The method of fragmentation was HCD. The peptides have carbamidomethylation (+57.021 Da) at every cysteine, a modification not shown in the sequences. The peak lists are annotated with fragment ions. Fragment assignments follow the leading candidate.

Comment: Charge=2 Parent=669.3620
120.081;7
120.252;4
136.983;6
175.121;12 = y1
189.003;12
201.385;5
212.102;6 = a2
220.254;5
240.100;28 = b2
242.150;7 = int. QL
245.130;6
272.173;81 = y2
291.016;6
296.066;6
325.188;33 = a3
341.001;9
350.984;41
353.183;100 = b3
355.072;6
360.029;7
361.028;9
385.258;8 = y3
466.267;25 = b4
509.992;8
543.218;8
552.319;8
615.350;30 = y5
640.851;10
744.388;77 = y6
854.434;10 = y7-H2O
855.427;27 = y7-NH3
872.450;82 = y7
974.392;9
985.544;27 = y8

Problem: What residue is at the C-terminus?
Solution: Arginine, written R.

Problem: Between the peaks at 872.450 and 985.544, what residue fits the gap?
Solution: Here the gap is 113.094, a match for leucine or isoleucine (L/I) with its residue mass of 113.084.

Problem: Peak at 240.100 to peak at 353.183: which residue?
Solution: Gap: 113.083 | Match: leucine or isoleucine (L/I) | Residue mass: 113.084

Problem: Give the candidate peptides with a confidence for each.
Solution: [-17.0265]-QQLLQEETLPR (prob. 0.99)

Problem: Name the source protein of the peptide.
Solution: LIM domain-containing protein 1 (LIMD1, Q9UGP4), residues 62 to 72.

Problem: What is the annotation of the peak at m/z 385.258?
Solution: The ion at m/z 385.258 is y3, corresponding to the last 3 residues (LPR), charge 1+.

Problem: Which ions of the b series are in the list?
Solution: b2, b3 and b4.